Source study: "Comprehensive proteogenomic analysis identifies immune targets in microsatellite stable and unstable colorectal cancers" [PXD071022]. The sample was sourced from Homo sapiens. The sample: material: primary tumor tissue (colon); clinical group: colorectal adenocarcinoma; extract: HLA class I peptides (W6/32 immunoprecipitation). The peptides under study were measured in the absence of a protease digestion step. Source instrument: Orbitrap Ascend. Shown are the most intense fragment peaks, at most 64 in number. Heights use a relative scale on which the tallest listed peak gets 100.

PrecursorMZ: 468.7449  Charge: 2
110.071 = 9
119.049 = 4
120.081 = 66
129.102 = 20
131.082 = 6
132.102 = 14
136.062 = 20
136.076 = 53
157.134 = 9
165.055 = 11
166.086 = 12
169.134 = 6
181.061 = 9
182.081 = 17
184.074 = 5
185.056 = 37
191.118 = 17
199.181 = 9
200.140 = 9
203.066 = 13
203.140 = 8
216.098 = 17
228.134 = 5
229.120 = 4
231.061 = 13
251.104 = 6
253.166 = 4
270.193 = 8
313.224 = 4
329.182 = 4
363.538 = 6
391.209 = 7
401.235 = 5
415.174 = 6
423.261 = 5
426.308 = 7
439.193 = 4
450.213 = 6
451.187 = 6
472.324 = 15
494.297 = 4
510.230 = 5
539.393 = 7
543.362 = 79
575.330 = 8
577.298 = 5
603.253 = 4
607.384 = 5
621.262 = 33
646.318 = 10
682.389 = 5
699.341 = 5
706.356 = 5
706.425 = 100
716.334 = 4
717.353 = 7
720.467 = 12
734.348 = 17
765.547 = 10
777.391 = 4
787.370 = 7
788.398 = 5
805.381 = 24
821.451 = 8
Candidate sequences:
1. DDYARIAL (0.99)
Formula: C41H65N11O14; Theoretical neutral mass: 935.4712 Da; Matched intensity: 49%; Bond coverage: 7 of 7; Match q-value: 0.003; Protein match: E3 ubiquitin-protein ligase HERC2 (HERC2, O95714); Organism: Homo sapiens; Precursor neutral mass: 935.475 Da
Assignments:
110.071 = 9 n/a
119.049 = 4 n/a
120.081 = 66 n/a
129.102 = 20 n/a
131.082 = 6 n/a
132.102 = 14 y(1)
136.062 = 20 n/a
136.076 = 53 Y immonium
157.134 = 9 n/a
165.055 = 11 n/a
166.086 = 12 n/a
169.134 = 6 n/a
181.061 = 9 n/a
182.081 = 17 n/a
184.074 = 5 n/a
185.056 = 37 n/a
191.118 = 17 n/a
199.181 = 9 n/a
200.140 = 9 n/a
203.066 = 13 a(2)
203.140 = 8 y(2)
216.098 = 17 n/a
228.134 = 5 n/a
229.120 = 4 n/a
231.061 = 13 b(2)
251.104 = 6 n/a
253.166 = 4 n/a
270.193 = 8 int RI
313.224 = 4 n/a
329.182 = 4 n/a
363.538 = 6 n/a
391.209 = 7 int YAR
401.235 = 5 n/a
415.174 = 6 n/a
423.261 = 5 n/a
426.308 = 7 n/a
439.193 = 4 n/a
450.213 = 6 n/a
451.187 = 6 n/a
472.324 = 15 y(4)
494.297 = 4 n/a
510.230 = 5 n/a
539.393 = 7 n/a
543.362 = 79 y(5)
575.330 = 8 n/a
577.298 = 5 n/a
603.253 = 4 b(5)-H2O
607.384 = 5 n/a
621.262 = 33 b(5)
646.318 = 10 n/a
682.389 = 5 n/a
699.341 = 5 n/a
706.356 = 5 a(6)
706.425 = 100 y(6)
716.334 = 4 b(6)-H2O
717.353 = 7 n/a
720.467 = 12 n/a
734.348 = 17 b(6)
765.547 = 10 n/a
777.391 = 4 a(7)
787.370 = 7 b(7)-H2O
788.398 = 5 n/a
805.381 = 24 b(7)
821.451 = 8 y(7)